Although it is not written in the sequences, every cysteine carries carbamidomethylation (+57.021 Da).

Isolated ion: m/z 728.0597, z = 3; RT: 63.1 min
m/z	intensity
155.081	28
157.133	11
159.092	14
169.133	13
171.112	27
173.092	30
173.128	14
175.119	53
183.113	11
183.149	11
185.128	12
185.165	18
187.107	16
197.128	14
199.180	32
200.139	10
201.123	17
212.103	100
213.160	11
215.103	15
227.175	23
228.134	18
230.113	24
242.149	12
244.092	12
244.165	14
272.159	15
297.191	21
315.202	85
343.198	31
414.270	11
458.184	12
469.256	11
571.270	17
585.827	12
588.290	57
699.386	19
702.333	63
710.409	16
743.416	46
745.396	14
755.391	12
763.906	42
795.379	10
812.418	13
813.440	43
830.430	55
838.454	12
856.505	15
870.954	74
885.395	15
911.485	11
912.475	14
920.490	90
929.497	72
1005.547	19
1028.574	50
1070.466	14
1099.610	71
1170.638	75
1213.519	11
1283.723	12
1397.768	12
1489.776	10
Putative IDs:
1) ILLSEHPPVDAATQQIFFR - 0.90
Mods: none
Explained intensity: 9%
Bonds covered: 5 of 18
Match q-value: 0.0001
Order not fixed by the main ion series: L3-H6, P7-T13, Q14-I16
Ion assignments:
mz,ion
175.119,y1
199.180,a2
227.175,b2
469.256,y3
745.396,y13++
838.454,y6
1489.776,y13

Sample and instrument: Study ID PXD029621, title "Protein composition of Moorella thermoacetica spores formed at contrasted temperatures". Sample: Moorella thermoacetica ATCC 39073. Conditions of this sample: strain: ATCC 39073; material: spores; treatment: sporulation at 55 °C; medium: meat liver agar; extract: total spore protein extract. Peptides were produced with trypsin as the protease. Fragment spectra were generated by HCD and measured on Exactive Plus.